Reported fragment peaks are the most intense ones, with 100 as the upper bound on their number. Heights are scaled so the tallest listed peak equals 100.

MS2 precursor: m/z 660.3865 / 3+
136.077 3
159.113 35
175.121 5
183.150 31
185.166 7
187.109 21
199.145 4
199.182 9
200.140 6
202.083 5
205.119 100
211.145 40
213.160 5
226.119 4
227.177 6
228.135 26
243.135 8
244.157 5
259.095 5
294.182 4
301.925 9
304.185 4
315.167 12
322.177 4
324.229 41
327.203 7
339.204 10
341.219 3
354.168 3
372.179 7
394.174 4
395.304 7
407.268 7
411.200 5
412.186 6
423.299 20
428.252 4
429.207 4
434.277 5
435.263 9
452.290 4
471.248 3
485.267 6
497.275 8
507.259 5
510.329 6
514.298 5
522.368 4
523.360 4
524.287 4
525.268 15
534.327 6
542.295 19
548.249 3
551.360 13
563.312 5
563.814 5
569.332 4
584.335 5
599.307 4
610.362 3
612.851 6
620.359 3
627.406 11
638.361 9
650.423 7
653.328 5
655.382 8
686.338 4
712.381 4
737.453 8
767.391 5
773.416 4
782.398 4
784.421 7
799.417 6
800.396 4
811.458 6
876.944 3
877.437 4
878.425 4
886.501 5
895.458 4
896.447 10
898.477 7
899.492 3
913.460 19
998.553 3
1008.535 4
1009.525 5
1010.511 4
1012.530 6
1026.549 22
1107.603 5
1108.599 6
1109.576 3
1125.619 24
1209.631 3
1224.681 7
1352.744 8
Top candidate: GGISNILEELVVQPLLVSV - 99%
Mods: none; Chemical formula: C90H155N21O28; Mass error: +1.3 ppm; Share of listed intensity explained: 70%; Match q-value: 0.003; Organism: Homo sapiens; Precursor neutral mass: 1978.138 Da; Stretches of unproven order: G1-I3, P14-L16, S18-V19
Marked peaks: 205.119 (y(2)) | 304.185 (y(3)) | 627.406 (y(6)) | 228.135 (b(3)) | 315.167 (b(4)) | 429.207 (b(5)) | 542.295 (b(6)) | 655.382 (b(7)) | 784.421 (b(8)) | 913.460 (b(9)) | 1026.549 (b(10)) | 1125.619 (b(11)) | 1224.681 (b(12)) | 1352.744 (b(13)) | 187.109 (y(2)-H2O) | 737.453 (y(7)-H2O) | 411.200 (b(5)-H2O) | 412.186 (b(5)-NH3) | 524.287 (b(6)-H2O) | 525.268 (b(6)-NH3) | 638.361 (b(7)-NH3) | 767.391 (b(8)-NH3) | 895.458 (b(9)-H2O) | 896.447 (b(9)-NH3) | 1008.535 (b(10)-H2O) | 1009.525 (b(10)-NH3) | 1107.603 (b(11)-H2O) | 1108.599 (b(11)-NH3) | 200.140 (a(3)) | 514.298 (a(6)) | 998.553 (a(10)) | 183.150 (internal PL-CO) | 185.166 (internal LV-CO) | 199.145 (internal VV) | 199.182 (internal IL-CO) | 202.083 (internal SN) | 211.145 (internal PL) | 213.160 (internal LV) | 226.119 (internal QP) | 227.177 (internal IL) | 243.135 (internal LE) | 259.095 (internal EE) | 324.229 (internal PLL) | 327.203 (internal VVQ) | 339.204 (internal QPL) | 341.219 (internal NIL) | 354.168 (internal LEE-H2O) | 372.179 (internal LEE) | 423.299 (internal PLLV) | 428.252 (internal ISNI) | 452.290 (internal QPLL) | 471.248 (internal EELV) | 510.329 (internal PLLVS)

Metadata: The sample was sourced from Homo sapiens. Sample details: time: 7 h; method: label-free. Digestion protease: trypsin. The technique used to fragment the peptides was HCD.